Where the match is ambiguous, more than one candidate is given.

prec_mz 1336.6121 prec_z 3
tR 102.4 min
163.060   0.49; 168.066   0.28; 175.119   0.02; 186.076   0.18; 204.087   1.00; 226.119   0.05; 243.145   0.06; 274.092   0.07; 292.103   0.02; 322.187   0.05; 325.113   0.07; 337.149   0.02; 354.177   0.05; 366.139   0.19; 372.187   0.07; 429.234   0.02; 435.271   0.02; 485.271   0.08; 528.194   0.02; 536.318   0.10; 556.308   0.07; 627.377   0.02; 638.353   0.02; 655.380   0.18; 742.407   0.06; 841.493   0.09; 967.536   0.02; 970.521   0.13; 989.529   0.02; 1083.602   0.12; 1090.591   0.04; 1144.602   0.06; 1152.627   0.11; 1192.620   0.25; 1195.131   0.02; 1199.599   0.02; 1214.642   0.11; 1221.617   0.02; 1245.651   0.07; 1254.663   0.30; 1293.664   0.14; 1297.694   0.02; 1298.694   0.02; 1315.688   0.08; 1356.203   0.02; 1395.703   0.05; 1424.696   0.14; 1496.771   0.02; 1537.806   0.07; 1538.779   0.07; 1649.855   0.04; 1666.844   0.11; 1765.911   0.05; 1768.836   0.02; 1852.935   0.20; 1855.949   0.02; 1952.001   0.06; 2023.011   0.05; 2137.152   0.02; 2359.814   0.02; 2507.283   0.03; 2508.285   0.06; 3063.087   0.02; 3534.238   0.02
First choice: unknown
Measured neutral mass: 4006.814 Da

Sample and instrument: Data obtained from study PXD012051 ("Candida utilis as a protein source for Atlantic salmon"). Sample: Salmo salar. Experimental condition: material: blood plasma. The digest was prepared with trypsin. MS/MS acquired on Q Exactive.